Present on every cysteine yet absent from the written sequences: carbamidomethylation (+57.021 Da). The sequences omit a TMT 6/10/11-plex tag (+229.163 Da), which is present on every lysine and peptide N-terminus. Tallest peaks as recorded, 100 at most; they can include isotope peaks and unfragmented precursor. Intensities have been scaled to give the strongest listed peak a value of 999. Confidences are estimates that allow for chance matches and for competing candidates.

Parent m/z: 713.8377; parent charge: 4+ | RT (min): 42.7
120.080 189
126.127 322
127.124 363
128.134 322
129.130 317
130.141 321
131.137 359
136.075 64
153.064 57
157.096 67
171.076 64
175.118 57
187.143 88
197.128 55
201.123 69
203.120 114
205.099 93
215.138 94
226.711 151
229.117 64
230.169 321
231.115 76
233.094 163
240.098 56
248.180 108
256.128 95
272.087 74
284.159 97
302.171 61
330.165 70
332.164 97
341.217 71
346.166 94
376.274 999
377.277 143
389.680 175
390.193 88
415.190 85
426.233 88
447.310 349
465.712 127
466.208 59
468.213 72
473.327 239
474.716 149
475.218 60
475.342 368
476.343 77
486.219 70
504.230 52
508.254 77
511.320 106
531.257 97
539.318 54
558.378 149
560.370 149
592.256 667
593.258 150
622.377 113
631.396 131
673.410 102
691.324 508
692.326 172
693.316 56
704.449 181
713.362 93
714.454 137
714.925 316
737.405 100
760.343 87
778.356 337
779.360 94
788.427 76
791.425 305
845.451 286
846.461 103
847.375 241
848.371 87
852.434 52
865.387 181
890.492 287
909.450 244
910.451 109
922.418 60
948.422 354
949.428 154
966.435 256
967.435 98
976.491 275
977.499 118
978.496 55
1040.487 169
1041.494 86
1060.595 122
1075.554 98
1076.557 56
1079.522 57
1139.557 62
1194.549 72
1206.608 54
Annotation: y_1 +K 376.274; y_2 +V 475.342; y_3 +M[Oxidation] 622.377; y_4 +D 737.405; y_5 +D 852.434; y_6 +G 909.450; y_7 +M 1040.487; y_8 +V 1139.557; b_3 +CSD 592.256; b_4 +V 691.324; b_5 +S 778.356; b_6 +S 865.387; b_7 +T 966.435; b_8 +I 1079.522; b_9 +D 1194.549; y_3-CH4SO 558.378; y_4-CH4SO 673.410; y_5-CH4SO 788.427; y_6-CH4SO 845.451; y_7-CH4SO 976.491; y_8-CH4SO 1075.554; y_9-CH4SO 1206.608; b_5-H2O 760.343; b_6-H2O 847.375; b_7-H2O 948.422; internal TI-CO 187.143; internal TI-H2O 197.128; internal SL 201.123; internal MV-CO 203.120; internal TM-CO 205.099; internal TI 215.138; internal ID 229.117; internal MV 231.115; internal TM 233.094; internal STI-H2O 284.159; internal STI 302.171; internal TID 330.165; internal TMV 332.164; tag ion 230.169; reporter ion 126.127; reporter ion 127.124; reporter ion 128.134; reporter ion 129.130; reporter ion 130.141; reporter ion 131.137; y_1 isotope 377.277; y_2 isotope 476.343; b_3 isotope 593.258; b_4 isotope 692.326; b_5 isotope 779.360; y_6-CH4SO isotope 846.461; b_6-H2O isotope 848.371; y_6 isotope 910.451; b_7-H2O isotope 949.428; b_7 isotope 967.435; y_7-CH4SO isotope 977.499; y_7-CH4SO 2nd isotope 978.496; y_7 isotope 1041.494; y_8-CH4SO isotope 1076.557
Candidate peptides:
* CSDVSSTIDSSLTMVMGDDM[Oxidation]VK (almost certain, 99%)
Mass error: -5.2 ppm
Explained intensity: 69%
Bond coverage: 15 of 21
Measured neutral mass: 2851.322 Da
Order not fixed by the main ion series: C1-D3, S10-M14

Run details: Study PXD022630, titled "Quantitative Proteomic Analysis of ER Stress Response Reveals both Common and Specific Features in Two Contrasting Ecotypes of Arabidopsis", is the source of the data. The sample material stems from Arabidopsis thaliana. Sample conditions: material: whole seedlings. Proteolytic enzyme: trypsin. Run on Q Exactive, fragmented with HCD.